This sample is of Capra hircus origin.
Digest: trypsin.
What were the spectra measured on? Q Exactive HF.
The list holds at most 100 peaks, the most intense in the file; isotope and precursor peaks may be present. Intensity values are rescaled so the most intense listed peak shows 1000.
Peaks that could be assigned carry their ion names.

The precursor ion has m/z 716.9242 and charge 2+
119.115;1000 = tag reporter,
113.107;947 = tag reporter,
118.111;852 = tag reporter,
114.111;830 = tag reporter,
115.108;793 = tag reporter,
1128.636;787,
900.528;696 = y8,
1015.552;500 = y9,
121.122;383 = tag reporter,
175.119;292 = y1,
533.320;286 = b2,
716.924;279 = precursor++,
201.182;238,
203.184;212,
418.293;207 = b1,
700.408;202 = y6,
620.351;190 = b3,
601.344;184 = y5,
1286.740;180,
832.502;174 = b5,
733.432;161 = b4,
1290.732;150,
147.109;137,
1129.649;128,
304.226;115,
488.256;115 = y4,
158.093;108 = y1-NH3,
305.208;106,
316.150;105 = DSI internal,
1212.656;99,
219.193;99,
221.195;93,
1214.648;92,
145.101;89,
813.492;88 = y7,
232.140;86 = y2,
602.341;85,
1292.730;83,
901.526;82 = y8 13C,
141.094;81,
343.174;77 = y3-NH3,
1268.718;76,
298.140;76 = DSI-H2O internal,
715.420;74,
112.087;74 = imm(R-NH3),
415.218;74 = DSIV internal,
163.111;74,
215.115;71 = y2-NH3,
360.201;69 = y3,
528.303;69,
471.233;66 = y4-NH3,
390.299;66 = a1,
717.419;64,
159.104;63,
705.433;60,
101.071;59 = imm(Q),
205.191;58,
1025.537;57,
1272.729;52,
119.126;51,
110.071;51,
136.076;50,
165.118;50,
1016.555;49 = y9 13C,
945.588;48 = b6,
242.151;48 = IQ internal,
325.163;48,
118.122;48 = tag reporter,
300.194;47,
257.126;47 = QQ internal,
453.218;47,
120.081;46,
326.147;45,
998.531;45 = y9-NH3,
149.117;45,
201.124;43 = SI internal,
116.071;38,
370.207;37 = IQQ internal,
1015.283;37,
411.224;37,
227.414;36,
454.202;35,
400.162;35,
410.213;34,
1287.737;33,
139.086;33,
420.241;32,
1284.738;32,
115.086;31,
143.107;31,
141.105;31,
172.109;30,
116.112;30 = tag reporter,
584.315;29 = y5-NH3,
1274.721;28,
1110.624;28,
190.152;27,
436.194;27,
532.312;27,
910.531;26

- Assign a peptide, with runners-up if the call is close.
  [+304.2054]-LDSIVIQQGR, secure

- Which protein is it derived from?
  SNF2 related chromatin remodeling ATPase 1 (SMARCA1, A0A452E1D0), residues 686 to 695 (shared; other genes: 3).